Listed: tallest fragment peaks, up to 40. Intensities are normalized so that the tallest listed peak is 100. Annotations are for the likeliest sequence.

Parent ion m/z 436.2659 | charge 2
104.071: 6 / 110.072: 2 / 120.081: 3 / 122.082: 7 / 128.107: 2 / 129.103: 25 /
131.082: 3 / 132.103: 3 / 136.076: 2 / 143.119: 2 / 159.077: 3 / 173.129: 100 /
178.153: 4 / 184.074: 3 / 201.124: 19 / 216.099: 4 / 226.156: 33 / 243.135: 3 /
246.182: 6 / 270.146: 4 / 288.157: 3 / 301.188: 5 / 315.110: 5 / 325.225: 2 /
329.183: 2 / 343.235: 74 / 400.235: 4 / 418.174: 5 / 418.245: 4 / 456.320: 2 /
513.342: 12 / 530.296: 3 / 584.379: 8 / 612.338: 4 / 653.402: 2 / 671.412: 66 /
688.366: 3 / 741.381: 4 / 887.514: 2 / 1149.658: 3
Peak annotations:
* 246.182 = y2+
* 343.235 = y3+
* 456.320 = y4+
* 513.342 = y5+
* 584.379 = y6+
* 671.412 = y7+
* 201.124 = b2+
* 288.157 = b3+
* 325.225 = y3-H2O+
* 653.402 = y7-H2O+
* 270.146 = b3-H2O+
* 173.129 = a2+
* 131.082 = internal SA-CO
* 159.077 = internal SA
* 216.099 = internal SAG
* 226.156 = internal PK
* 329.183 = internal ISAG
Rank 1: SISAGIPKV (confidence 0.99)
PTMs: none
Formula: C39H70N10O12
Theoretical neutral mass: 870.5175 Da
Mass error: -0.3 ppm
Explained intensity: 77%
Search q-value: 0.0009
Protein match: E3 ubiquitin-protein ligase UBR5 (UBR5, O95071)
Location: 550-558
Order not shown by the fragments: S1-I2, K8-V9

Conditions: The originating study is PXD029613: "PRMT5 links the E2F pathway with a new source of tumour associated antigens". The biological source of the sample is Homo sapiens. Protease: none. Tandem mass spectra were obtained on Orbitrap Fusion Lumos.